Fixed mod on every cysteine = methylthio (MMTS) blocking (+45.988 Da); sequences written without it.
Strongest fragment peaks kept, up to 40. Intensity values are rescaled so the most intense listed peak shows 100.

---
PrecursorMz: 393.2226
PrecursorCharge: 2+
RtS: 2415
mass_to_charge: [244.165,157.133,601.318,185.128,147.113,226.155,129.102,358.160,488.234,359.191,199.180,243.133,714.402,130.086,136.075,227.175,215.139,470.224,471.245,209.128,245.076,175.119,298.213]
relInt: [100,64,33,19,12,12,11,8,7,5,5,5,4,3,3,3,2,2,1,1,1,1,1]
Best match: AIIEDPK - medium, 80%; alternatively ALLEDPK - very low, 15%
The sequence fits with Ile and with Leu.
Explained peaks for the leading candidate:
m/z 129.102: y1-H2O
m/z 130.086: y1-NH3
m/z 147.113: y1
m/z 157.133: a2
m/z 185.128: b2
m/z 199.180: int(II-CO)
m/z 215.139: int(IE-CO)
m/z 226.155: y2-H2O
m/z 227.175: int(II)
m/z 243.133: int(IE)
m/z 244.165: y2
m/z 245.076: int(ED)
m/z 298.213: b3
m/z 358.160: int(IED)
m/z 359.191: y3
m/z 470.224: y4-H2O
m/z 471.245: int(IIED)
m/z 488.234: y4
m/z 601.318: y5
m/z 714.402: y6

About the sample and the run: organism=Marchantia polymorpha. Proteins were digested with trypsin. Which instrument and fragmentation? Orbitrap Exploris 480 and HCD.